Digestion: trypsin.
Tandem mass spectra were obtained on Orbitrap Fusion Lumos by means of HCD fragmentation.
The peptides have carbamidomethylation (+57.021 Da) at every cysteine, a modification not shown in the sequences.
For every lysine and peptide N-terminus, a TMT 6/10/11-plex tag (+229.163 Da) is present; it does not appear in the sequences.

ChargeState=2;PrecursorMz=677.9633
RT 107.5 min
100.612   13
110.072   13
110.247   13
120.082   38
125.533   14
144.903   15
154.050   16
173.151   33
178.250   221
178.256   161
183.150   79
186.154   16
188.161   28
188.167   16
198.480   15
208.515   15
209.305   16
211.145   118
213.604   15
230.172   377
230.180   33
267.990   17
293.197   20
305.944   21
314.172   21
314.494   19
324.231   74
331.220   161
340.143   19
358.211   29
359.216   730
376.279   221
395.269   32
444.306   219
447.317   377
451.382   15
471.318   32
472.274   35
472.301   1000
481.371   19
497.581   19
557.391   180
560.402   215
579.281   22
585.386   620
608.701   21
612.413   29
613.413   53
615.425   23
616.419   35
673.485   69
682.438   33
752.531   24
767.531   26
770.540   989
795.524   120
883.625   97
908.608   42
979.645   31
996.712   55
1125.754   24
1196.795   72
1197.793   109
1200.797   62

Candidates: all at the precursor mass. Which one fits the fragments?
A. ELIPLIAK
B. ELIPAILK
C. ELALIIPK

A. Per candidate, the matched b and y ions number 14 for A, 10 for B and 6 for C.

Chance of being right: 0.99
Fragment matches:
IP-CO internal 183.150
IP internal 211.145
cleaved tag 230.172
LIP internal 324.231
a1+ 331.220
b1+ 359.216
y1+ 376.279
PLIA internal 395.269
a2+ 444.306
y2+ 447.317
b2+ 472.301
a3+ 557.391
y3+ 560.402
b3+ 585.386
y4+ 673.485
b4+ 682.438
a5+ 767.531
y5+ 770.540
b5+ 795.524
y6+ 883.625
b6+ 908.608
b7+ 979.645
y7+ 996.712